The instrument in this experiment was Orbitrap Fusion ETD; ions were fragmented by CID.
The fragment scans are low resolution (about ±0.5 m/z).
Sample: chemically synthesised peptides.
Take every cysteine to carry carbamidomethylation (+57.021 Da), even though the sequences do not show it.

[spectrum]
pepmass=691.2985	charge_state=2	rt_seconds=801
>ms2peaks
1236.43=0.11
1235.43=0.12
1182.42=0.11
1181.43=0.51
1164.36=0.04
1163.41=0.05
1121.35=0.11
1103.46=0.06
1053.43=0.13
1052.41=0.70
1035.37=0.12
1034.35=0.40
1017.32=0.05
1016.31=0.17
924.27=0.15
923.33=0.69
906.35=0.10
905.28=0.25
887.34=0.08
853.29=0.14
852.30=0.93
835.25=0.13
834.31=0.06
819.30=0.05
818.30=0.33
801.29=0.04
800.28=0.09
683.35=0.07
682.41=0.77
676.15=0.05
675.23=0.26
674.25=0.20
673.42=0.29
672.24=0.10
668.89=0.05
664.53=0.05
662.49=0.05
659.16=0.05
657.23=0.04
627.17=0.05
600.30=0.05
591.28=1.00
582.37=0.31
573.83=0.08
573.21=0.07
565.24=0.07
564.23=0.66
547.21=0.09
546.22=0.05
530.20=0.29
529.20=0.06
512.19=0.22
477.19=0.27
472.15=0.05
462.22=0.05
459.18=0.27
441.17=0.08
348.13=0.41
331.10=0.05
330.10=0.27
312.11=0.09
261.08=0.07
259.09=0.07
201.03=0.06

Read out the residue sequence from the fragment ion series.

The precursor has m/z 691.2985 and charge 2+, which gives a neutral mass of 1380.582 Da.

y ladder (C-terminus first), start = water + proton (19.018):
y2 261.08: +242.06 = tentatively E + L/I, or K/Q + N, order unknown
y3 348.13: +87.05 = S
y4 477.19: +129.06 = E
y5 564.23: +87.04 = S
y7 852.30: +288.07 = tentatively C(+57.02) + K/Q, order unknown
y8 923.33: +71.03 = A
y9 1052.41: +129.08 = E
y10 1181.43: +129.02 = E
From the final y ion to the whole peptide (MH+): 200.16 = tentatively A + E, or L/I + S, or T + V, order unknown

b fragments, read from the N-terminus, starting with one proton (1.007):
b2 201.03: +200.02 = tentatively A + E, or L/I + S, or T + V, order unknown
b3 330.10: +129.07 = E
b4 459.18: +129.08 = E
b5 530.20: +71.02 = A
b7 818.30: +288.10 = tentatively C(+57.02) + K/Q, order unknown
b8 905.28: +86.98 = S
b9 1034.35: +129.07 = E
b10 1121.35: +87.00 = S
b11 1235.43: +114.08 = N
From the final b ion to the whole peptide (MH+ minus water): 128.15 = K/Q

Partial sequence: {200.02}EEA{288.10}SESN(K/Q).

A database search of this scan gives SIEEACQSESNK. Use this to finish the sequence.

SI weighs 200.116, for the gap of 200.02.
C(cam)Q weighs 288.089, for the gap of 288.10.
The whole peptide comes to 1380.583 Da, against 1380.582 measured.

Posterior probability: 0.99
Labelled peaks:
201.03,b(2)
261.08,y(2)
312.11,b(3)-18
330.10,b(3)
348.13,y(3)
441.17,b(4)-18
459.18,b(4)
462.22,y(8)^2
477.19,y(4)
512.19,b(5)-18
530.20,b(5)
546.22,y(5)-18
547.21,y(5)-17
564.23,y(5)
565.24,y(5) isotope
582.37,y(10)-18^2
591.28,y(10)^2
672.24,b(6)-18
675.23,y(6)-17
676.15,y(6)-17 isotope
682.41,parent-18^2
800.28,b(7)-18
818.30,b(7)
819.30,b(7) isotope
834.31,y(7)-18
835.25,y(7)-17
852.30,y(7)
853.29,y(7) isotope
887.34,b(8)-18
905.28,b(8)
923.33,y(8)
924.27,y(8) isotope
1016.31,b(9)-18
1034.35,b(9)
1052.41,y(9)
1053.43,y(9) isotope
1103.46,b(10)-18
1121.35,b(10)
1163.41,y(10)-18
1181.43,y(10)
1182.42,y(10) isotope
1235.43,b(11)
1236.43,b(11) isotope